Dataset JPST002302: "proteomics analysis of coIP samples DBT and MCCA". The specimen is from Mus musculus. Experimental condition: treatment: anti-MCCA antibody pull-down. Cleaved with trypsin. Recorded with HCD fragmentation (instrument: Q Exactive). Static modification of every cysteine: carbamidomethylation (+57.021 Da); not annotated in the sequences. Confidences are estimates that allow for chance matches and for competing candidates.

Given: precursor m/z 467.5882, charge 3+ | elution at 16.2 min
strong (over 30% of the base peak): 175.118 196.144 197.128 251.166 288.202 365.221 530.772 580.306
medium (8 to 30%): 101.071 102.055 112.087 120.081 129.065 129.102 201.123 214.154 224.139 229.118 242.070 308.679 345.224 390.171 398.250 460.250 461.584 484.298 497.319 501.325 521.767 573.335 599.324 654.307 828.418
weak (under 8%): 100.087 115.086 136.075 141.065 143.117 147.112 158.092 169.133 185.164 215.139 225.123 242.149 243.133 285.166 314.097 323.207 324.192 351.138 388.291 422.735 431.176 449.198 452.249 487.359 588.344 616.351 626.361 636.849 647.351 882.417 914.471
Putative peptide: QLVESDIN(deam)GLRR, 50% / QLVESDLN(deam)GLRR, 50%
Leucine and isoleucine cannot be told apart here.
Neutral mass: 1399.743 Da
Assigned peaks for the leading candidate:
mz,ion
101.071,a1
102.055,Imm-E
112.087,Imm-R-NH3
158.092,y1-NH3
175.118,y1
201.123,internal VE-CO
214.154,a2
224.139,b2-H2O
225.123,b2-NH3
229.118,internal VE
242.149,b2
251.166,y4++
308.679,y5++
323.207,b3-H2O
324.192,b3-NH3
365.221,y6++
422.735,y7++
431.176,internal VESD
452.249,b4-H2O
461.584,p-H2O+++
484.298,y4-NH3
501.325,y4
521.767,y9-H2O++
530.772,y9++
580.306,y10++
599.324,y5-NH3
616.351,y5
636.849,y11++
654.307,b6-H2O
882.417,b8-H2O
914.471,y8-NH3